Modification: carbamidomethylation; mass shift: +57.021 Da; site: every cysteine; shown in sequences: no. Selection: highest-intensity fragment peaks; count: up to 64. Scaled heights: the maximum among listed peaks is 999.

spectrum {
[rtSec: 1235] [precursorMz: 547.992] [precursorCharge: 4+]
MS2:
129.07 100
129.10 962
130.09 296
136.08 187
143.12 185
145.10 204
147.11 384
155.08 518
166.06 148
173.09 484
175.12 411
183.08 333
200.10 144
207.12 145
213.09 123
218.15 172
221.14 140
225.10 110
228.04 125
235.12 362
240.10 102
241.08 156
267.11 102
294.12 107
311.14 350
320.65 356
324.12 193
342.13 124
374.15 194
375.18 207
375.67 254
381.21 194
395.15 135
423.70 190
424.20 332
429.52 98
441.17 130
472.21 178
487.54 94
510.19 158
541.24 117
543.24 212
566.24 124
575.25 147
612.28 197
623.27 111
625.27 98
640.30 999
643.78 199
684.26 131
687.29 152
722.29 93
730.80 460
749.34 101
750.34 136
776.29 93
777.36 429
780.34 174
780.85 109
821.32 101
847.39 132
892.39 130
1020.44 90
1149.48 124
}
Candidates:
1. EAQETAVSSHEQDHPACHR - secure, 99%
Elemental formula: C87H133N31O34S | Matched intensity: 50% | Backbone bonds with an ion: 12 of 18 | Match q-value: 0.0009 | Cleavage: one end was not made by the enzyme | Order taken from the database: E1-A6, C17-H18
Marked peaks: 640.30 y5 | 173.09 a2 | 730.80 y12^2+ | 777.36 y6 | 175.12 y1 | 235.12 internal HP | 320.65 y5^2+ | 311.14 b3-H2O | 183.08 b2-H2O | 543.24 y4 | 643.78 y10^2+ | 472.21 y3 | 780.34 y13^2+ | 510.19 internal HEQD | 687.29 y11^2+ | 575.25 y9^2+ | 207.12 internal HP-CO | 200.10 internal AQ | 892.39 y7 | 441.17 internal SSHE | 566.24 y9-H2O^2+ | 1149.48 y9 | 623.27 y5-NH3 | 225.10 internal SH | 267.11 internal HE | 429.52 y10^3+ | 487.54 y12^3+ | 722.29 y12-NH3^2+ | 1020.44 y8

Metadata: Proteins were cut into peptides with trypsin. MS/MS on Q Exactive, fragmentation by HCD.